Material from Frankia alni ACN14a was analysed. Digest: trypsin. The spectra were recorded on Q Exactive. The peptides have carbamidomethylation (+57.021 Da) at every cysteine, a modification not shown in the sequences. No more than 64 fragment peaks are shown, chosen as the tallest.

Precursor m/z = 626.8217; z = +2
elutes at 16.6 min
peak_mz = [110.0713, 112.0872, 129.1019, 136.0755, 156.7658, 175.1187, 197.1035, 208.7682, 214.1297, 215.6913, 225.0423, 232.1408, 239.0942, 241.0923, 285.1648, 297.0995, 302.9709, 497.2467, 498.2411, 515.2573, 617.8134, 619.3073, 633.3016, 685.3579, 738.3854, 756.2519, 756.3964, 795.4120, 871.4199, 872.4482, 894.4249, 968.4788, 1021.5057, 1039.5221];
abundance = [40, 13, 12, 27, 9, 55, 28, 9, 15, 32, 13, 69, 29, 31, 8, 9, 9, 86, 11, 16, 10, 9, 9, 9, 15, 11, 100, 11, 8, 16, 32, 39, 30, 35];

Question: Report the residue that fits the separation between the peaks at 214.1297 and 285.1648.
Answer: Measured gap 71.0351 versus residue mass 71.0371: a match to alanine (A).

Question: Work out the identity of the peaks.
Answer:
* 175.12 = y1
* 232.14 = y2
* 515.26 = y5
* 685.36 = y7
* 756.40 = y8
* 871.42 = y9
* 968.48 = y10
* 1039.52 = y11
* 214.13 = b2
* 285.16 = b3
* 497.25 = b5
* 738.39 = b8
* 795.41 = b9
* 1021.51 = b11
* 197.10 = b2-NH3
* 617.81 = precursor-H2O 2+
* 112.09 = Imm-R-NH3

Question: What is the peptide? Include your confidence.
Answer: GRAPDAGIGPEGR (very strong, 99%)